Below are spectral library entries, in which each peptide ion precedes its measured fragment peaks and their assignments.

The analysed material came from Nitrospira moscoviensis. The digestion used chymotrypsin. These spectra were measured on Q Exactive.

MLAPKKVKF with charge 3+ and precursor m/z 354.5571
74.061	17	?
84.045	5	?
84.082	42	imm. K-NH3
86.097	69	imm. L/I
91.058	8	?
104.053	83	imm. M
106.049	4	?
109.065	4	?
110.072	15	?
115.087	3	?
120.081	66	imm. F
122.097	3	?
123.081	16	?
124.076	3	?
129.103	100	?
136.076	11	?
140.107	5	?
141.102	8	?
143.118	17	?
157.134	36	?
159.114	3	?
166.086	30	y1
168.102	7	?
169.085	6	?
169.099	5	?
169.133	4	?
172.116	21	?
173.130	9	?
182.118	7	?
185.129	11	?
200.128	24	?
213.135	7	?
215.972	4	?
217.137	35	a2
226.155	25	?
228.171	11	?
245.131	5	b2
257.198	4	?
268.040	6	?
269.677	19	?
285.010	14	?
288.205	4	?
291.211	15	?
294.182	14	y2
314.155	4	?
322.188	3	?
326.729	5	?
338.213	17	?
356.267	9	int. KKV
365.239	4	y6-NH3(2+)
373.750	38	y6(2+)
384.260	3	?
393.252	5	y3
401.288	6	?
409.269	9	y7(2+)
453.319	12	int. PKKV
484.363	4	int. KKVK
508.289	7	?
521.345	12	y4
538.347	11	?
581.416	4	int. PKKVK
599.426	5	?
649.441	10	y5
746.494	11	y6
Posterior probability: 0.99